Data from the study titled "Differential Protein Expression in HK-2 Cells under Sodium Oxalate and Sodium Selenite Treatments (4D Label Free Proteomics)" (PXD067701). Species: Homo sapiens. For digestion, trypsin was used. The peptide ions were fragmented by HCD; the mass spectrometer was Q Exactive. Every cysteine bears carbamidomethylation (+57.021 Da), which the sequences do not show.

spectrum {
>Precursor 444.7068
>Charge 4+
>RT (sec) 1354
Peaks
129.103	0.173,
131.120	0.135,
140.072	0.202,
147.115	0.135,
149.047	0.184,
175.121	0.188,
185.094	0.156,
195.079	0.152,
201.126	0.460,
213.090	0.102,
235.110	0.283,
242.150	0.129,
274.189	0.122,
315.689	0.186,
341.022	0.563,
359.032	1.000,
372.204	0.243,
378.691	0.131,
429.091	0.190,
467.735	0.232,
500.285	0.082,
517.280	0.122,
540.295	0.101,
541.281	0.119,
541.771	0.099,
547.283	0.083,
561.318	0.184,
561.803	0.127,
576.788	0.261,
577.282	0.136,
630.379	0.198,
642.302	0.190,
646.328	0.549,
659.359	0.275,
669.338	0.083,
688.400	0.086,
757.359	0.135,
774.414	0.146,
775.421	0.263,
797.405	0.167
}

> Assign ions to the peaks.
175.121 = y1 +R; 274.189 = y2 +V; 540.295 = y4 +HE; 669.338 = y5 +E; 797.405 = y6 +Q; 467.735 = y7²⁺ +H; 576.788 = y9²⁺ +AF; 642.302 = y10²⁺ +M; 213.090 = b2-H2O

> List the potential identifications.
ETDFMAFHQEHEVR, 99%

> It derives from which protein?
SUN domain-containing protein 1 (SUN1, O94901), residues 421 to 434.